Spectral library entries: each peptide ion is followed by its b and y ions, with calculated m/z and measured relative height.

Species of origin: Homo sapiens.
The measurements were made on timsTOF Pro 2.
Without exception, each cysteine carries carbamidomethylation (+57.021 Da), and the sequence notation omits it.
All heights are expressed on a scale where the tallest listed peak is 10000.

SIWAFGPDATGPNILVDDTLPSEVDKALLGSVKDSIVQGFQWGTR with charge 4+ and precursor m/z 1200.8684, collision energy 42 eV
{387.203, 3857} (b3)
{458.240, 2856} (b4)
{605.308, 1714} (b5)
{662.330, 1571} (b6)
{1046.494, 1714} (b10)
{1095.605, 1428} (y20^2+)
{1200.568, 10000} (b12)
{1359.217, 3572} (y25^2+)

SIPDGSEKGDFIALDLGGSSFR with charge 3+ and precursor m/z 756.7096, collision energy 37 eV
{322.187, 578} (y2)
{493.725, 3757} (b10^2+)
{496.251, 925} (y4)
{553.273, 4971} (y5)
{567.259, 3931} (b11^2+)
{568.309, 1214} (y11^2+)
{610.294, 10000} (y6)
{623.801, 2947} (b12^2+)
{641.843, 2255} (y12^2+)
{659.320, 1503} (b13^2+)
{723.378, 5259} (y7)
{773.375, 578} (b15^2+)
{829.917, 1735} (b16^2+)
{838.405, 1445} (y8)
{899.952, 2369} (y17^2+)
{928.463, 578} (y18^2+)
{951.489, 2544} (y9)
{986.443, 1849} (b10)
{1022.527, 2081} (y10)
{1034.503, 3643} (y20^2+)
{1047.505, 1619} (b21^2+)
{1133.511, 3411} (b11)
{1282.679, 1503} (y12)
{1397.706, 2544} (y13)
{1454.727, 2023} (y14)
{1545.743, 3584} (b15)
{1582.822, 578} (y15)

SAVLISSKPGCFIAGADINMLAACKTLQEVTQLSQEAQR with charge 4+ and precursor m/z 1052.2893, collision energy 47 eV
{258.145, 3789} (b3)
{371.229, 10000} (b4)
{374.215, 3484} (y3)
{484.313, 4243} (b5)
{503.257, 1666} (y4)
{571.345, 3789} (b6)
{631.316, 1515} (y5)
{658.377, 6816} (b7)
{716.387, 5151} (b14^2+)
{718.348, 5000} (y6)
{786.472, 1818} (b8)
{831.432, 3940} (y7)
{894.472, 7729} (b18^2+)
{959.490, 6968} (y8)
{1017.013, 7271} (b20^2+)
{1060.538, 1515} (y9)
{1087.565, 3484} (y19^2+)
{1153.086, 1818} (y20^2+)
{1210.107, 6665} (y21^2+)
{1247.645, 1515} (b12)
{1266.649, 3484} (y22^2+)
{1288.649, 4092} (y11)
{1288.655, 1515} (b25^2+)
{1324.163, 5757} (y23^2+)
{1339.179, 5151} (b26^2+)
{1359.681, 5303} (y24^2+)
{1360.729, 4243} (b13)
{1388.192, 9243} (y25^2+)
{1416.708, 1515} (y12)
{1423.710, 1666} (y26^2+)
{1488.788, 1515} (b15)
{1524.272, 3635} (b29^2+)
{1529.792, 3940} (y13)
{1630.839, 1666} (y14)

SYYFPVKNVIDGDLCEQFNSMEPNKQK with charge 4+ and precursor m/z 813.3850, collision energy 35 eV
{251.103, 5806} (b2)
{403.266, 3708} (y3)
{414.166, 3547} (b3)
{517.309, 6128} (y4)
{549.785, 5645} (b9^2+)
{561.234, 7583} (b4)
{740.348, 3386} (y12^2+)
{820.364, 1774} (y13^2+)
{961.477, 4678} (y8)
{999.493, 1613} (b8)
{1020.443, 10000} (y17^2+)
{1075.520, 8550} (y9)
{1076.985, 4517} (y18^2+)
{1098.562, 1613} (b9)

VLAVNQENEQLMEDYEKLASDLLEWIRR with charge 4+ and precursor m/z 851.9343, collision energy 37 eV
{213.160, 3799} (b2)
{284.197, 7500} (b3)
{383.265, 2500} (b4)
{493.301, 4199} (y7^2+)
{497.308, 4299} (b5)
{750.438, 7598} (y12^2+)
{754.409, 2100} (b7)
{896.491, 3799} (y14^2+)
{954.005, 5601} (y15^2+)
{985.594, 1100} (y7)
{997.495, 10000} (b9)
{1018.526, 3899} (y16^2+)
{1084.046, 9102} (y17^2+)
{1140.588, 7300} (y18^2+)
{1238.638, 2400} (b11)
{1326.160, 2600} (y21^2+)
{1390.682, 3701} (y22^2+)
{1511.732, 4099} (y24^2+)
{1615.806, 1100} (b27^2+)

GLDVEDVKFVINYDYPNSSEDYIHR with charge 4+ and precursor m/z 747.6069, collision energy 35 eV
{286.140, 6494} (b3)
{312.178, 5728} (y2)
{352.180, 2820} (y5^2+)
{385.208, 4187} (b4)
{503.733, 4187} (y8^2+)
{560.755, 6069} (y9^2+)
{588.325, 1965} (y4)
{609.281, 10000} (y10^2+)
{629.278, 854} (b6)
{665.356, 1794} (b12^2+)
{690.813, 5127} (y11^2+)
{703.352, 2478} (y5)
{728.346, 2307} (b7)
{748.326, 3333} (y12^2+)
{832.395, 3162} (y6)
{919.427, 4614} (y7)
{943.421, 2734} (y15^2+)
{1003.509, 5898} (b9)
{1006.459, 2991} (y8)
{1102.578, 1880} (b10)
{1120.502, 5640} (y9)
{1215.662, 940} (b11)
{1217.555, 2734} (y10)
{1495.645, 1025} (y12)

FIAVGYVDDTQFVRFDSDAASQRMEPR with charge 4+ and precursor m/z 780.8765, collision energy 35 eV
{261.160, 4160} (b2)
{272.172, 6558} (y2)
{332.197, 6479} (b3)
{431.265, 1680} (b4)
{488.287, 2000} (b5)
{523.264, 10000} (y9^2+)
{532.255, 3040} (y4)
{624.294, 3359} (y11^2+)
{816.414, 2159} (y6)
{903.447, 3040} (y7)
{1038.489, 5439} (b18^2+)
{1186.040, 800} (y20^2+)
{1295.122, 800} (b23^2+)